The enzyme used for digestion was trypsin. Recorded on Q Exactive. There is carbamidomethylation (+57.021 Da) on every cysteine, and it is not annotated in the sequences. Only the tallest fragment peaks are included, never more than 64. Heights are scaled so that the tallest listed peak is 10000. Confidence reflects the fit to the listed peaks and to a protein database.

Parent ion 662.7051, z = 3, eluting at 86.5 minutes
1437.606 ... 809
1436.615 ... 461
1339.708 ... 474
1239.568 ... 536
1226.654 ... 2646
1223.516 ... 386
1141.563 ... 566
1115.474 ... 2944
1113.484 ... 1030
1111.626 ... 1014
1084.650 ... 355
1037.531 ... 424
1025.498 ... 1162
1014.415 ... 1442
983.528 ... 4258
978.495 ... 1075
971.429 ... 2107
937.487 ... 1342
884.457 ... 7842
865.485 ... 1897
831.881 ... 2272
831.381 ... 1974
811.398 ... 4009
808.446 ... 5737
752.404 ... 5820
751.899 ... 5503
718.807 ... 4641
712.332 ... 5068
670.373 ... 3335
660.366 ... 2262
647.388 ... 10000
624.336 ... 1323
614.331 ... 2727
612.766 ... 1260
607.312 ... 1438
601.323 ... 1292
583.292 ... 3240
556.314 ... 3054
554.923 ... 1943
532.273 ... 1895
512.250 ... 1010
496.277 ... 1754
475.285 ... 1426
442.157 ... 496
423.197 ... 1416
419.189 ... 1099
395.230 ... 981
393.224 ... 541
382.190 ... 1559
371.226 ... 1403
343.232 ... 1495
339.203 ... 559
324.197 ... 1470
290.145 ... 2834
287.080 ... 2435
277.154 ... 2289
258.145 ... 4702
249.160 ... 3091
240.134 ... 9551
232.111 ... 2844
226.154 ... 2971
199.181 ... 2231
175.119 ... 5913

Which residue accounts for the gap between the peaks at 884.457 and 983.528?
Peak-to-peak difference 99.071; matches valine (V), residue mass 99.068.

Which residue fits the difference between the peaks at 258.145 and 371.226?
Observed difference: 113.081. Matching residue: leucine or isoleucine (L/I). Residue mass: 113.084.

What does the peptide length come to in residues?
Residues: 17.

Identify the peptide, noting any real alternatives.
GSLILYLDKVSHKLEDR (confidence 99%)

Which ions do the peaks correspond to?
175.119 (y1), 240.134 (b3-H2O), 249.160 (LY-CO internal), 258.145 (b3), 277.154 (LY internal), 290.145 (y2), 343.232 (a4), 371.226 (b4), 419.189 (y3), 532.273 (y4), 556.314 (y9^2+), 660.366 (y5), 670.373 (y11^2+), 751.899 (y12^2+), 752.404 (y12^2+ isotope), 808.446 (y13^2+), 884.457 (y7), 983.528 (y8), 1084.650 (b10-H2O), 1111.626 (y9), 1226.654 (y10)